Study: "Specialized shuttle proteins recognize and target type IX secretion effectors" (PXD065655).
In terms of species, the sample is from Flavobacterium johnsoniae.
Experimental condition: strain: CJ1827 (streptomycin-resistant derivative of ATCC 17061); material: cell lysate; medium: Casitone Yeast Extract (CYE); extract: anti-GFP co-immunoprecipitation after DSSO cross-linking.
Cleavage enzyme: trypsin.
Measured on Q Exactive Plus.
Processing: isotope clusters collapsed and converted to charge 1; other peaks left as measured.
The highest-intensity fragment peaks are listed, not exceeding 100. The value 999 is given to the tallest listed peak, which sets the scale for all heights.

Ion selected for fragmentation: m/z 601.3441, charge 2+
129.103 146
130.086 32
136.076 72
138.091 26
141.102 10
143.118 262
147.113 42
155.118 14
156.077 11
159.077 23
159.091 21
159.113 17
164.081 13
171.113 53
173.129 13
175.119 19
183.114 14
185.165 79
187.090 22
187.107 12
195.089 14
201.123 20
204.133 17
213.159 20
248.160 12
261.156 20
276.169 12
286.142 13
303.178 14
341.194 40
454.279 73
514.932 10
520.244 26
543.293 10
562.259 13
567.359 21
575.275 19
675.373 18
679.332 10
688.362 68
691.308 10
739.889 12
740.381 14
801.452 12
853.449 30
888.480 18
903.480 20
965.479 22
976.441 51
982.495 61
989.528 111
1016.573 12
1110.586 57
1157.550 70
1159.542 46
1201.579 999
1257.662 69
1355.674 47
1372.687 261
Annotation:
y1	147.113
y2	261.156
y5	575.275
y6	688.362
y7	801.452
y8	888.480
y9	989.528
b2	213.159
y1-18	129.103
y1-17	130.086
a2	185.165
Interpretation: LVTSIINAENK
P(correct): 90%
Chemical formula: C52H92N14O18